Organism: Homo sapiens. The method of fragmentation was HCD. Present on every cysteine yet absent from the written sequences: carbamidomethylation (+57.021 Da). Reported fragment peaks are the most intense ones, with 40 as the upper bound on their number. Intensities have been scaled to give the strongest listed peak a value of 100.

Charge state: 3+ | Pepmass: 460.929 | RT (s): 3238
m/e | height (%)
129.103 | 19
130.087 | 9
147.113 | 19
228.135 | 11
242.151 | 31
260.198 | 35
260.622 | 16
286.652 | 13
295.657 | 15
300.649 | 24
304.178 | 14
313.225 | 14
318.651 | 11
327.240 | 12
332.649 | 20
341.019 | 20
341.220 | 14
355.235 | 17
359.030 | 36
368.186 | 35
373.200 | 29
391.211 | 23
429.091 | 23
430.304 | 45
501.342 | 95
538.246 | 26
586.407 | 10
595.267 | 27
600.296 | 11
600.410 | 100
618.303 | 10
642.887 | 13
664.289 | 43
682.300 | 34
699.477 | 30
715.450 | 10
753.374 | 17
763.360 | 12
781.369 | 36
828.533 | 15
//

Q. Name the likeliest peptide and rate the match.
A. RFSM[+15.9949]GSVVAGLLK
Match probability: 0.99

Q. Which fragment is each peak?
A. 129.103 = y1-H2O, 130.087 = y1-NH3, 147.113 = y1, 228.135 = internal VAG, 242.151 = internal AGL, 260.198 = y2, 260.622 = b4-H2O(2+), 304.178 = b2, 332.649 = b6-H2O(2+), 341.220 = internal VAGL, 355.235 = internal AGLL, 373.200 = b3-H2O, 391.211 = b3, 430.304 = y4, 501.342 = y5, 538.246 = b4, 595.267 = b5, 600.410 = y6, 618.303 = b6-CH4SO, 664.289 = b6-H2O, 682.300 = b6, 699.477 = y7, 753.374 = a7, 763.360 = b7-H2O, 781.369 = b7

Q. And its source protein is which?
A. Complex I assembly factor ACAD9, mitochondrial (ACAD9, Q9H845), residues 304 to 316.

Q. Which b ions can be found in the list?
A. b2, b3, b4, b5, b6 and b7.

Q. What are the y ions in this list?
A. y1, y2, y4, y5, y6 and y7.

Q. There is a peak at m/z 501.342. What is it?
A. It is y5 at m/z 501.342: the last 5 residues (AGLLK), charge 1+.